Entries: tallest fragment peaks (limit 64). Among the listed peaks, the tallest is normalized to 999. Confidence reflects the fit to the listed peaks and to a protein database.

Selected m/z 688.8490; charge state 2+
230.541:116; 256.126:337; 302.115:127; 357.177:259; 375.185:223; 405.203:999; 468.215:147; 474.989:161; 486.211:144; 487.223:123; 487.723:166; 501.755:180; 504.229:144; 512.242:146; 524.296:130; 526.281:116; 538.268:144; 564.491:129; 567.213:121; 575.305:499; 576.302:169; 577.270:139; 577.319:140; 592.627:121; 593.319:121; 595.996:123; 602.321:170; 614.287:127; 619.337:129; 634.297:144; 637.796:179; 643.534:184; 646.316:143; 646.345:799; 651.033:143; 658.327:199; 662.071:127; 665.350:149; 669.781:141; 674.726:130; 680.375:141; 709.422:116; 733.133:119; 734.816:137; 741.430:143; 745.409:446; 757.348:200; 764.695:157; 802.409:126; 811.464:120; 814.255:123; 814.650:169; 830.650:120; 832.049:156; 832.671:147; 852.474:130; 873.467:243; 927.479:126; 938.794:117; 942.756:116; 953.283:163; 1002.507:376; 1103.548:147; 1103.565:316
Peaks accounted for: 405.203 is y3, 575.305 is y5, 646.345 is y6, 745.409 is y7, 873.467 is y8, 1002.507 is y9, 501.755 is y9^2, 1103.565 is y10, 375.185 is b4, 504.229 is b5, 802.409 is b8, 256.126 is b3-18, 357.177 is b4-18, 486.211 is b5-18, 614.287 is b6-18
Leading candidate: SSVTEQVAGLKEE
Assignment confidence: firm
Other candidates: -
Modified residues: none
Theoretical neutral mass: 1375.6831 Da
Error: +0.3 ppm
Matched intensity: 43%
Cleavages seen: 7 of 12
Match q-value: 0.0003
Order not fixed by the main ion series: S1-V3, G9-L10, K11-E13

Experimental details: organism=Mus musculus. The study builds a DIA-MS peptidomics workflow for mouse plasma, using organ-derived peptides to make empirical spectral libraries. Peptide extracts from plasma and eleven organs were acquired by DDA and DIA, used to build libraries, and then applied to plasma DIA data. Recorded for this sample: material: pancreas; extract: endogenous peptide extract. Digestion enzyme: none used. Source instrument: timsTOF HT.